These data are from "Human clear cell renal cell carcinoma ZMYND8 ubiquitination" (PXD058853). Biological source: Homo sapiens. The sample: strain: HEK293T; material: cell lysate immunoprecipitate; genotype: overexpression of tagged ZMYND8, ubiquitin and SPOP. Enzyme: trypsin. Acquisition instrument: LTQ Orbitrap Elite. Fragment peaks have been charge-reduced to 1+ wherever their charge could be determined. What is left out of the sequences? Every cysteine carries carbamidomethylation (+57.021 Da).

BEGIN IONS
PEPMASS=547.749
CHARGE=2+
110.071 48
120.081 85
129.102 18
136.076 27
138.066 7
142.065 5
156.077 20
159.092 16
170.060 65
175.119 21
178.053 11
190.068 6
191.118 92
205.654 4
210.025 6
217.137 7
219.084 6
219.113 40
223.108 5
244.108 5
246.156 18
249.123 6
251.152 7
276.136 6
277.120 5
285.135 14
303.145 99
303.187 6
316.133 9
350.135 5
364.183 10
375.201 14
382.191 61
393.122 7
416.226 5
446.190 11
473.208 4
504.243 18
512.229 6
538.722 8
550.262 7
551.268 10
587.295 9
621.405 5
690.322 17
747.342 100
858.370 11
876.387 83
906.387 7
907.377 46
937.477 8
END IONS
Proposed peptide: AFEGWEEAR (99%)
Mods: none; Chemical formula: C49H67N13O16; Monoisotopic mass: 1093.4829 Da; Share of listed intensity explained: 48%; Bonds covered: 8 of 8; Source protein: ATP-dependent DNA/RNA helicase DHX36 (DHX36, Q9H2U1); Position in protein: 762-770; Organism: Homo sapiens; Measured neutral mass: 1093.483 Da; Termini: one end was not made by the enzyme
Matched peaks: 120.081 immonium F; 159.092 immonium W; 175.119 y1; 191.118 a2; 219.113 b2; 244.108 y4-NH3++; 246.156 y2; 249.123 internal FE-CO; 277.120 internal FE; 375.201 y3; 504.243 y4; 512.229 y8++; 690.322 y5; 747.342 y6; 858.370 y7-H2O; 876.387 y7